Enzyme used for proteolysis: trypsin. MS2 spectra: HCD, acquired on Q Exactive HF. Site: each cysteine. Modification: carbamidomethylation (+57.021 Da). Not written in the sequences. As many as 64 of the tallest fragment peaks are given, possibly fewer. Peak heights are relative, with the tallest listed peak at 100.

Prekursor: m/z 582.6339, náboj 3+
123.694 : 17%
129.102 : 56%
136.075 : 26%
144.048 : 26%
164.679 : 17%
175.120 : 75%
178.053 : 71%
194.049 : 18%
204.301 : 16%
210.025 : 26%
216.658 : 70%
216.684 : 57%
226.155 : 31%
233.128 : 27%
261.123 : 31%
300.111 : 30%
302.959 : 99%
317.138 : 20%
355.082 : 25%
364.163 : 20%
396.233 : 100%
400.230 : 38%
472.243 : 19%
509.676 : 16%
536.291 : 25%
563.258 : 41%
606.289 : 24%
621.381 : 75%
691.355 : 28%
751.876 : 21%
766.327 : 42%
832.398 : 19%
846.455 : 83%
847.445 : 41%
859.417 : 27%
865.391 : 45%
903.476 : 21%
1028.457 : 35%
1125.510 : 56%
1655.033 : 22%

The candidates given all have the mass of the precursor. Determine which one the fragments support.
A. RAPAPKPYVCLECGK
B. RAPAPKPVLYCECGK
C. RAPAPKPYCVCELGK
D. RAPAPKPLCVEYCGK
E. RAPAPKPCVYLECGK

Candidate A: RAPAPKPYVCLECGK.

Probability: 99%
Marked peaks:
364.163: y3
606.289: y5
766.327: y6
865.391: y7
1028.457: y8
1125.510: y9
563.258: y9++
396.233: b4
621.381: b6
129.102: y1-H2O
136.075: immonium Y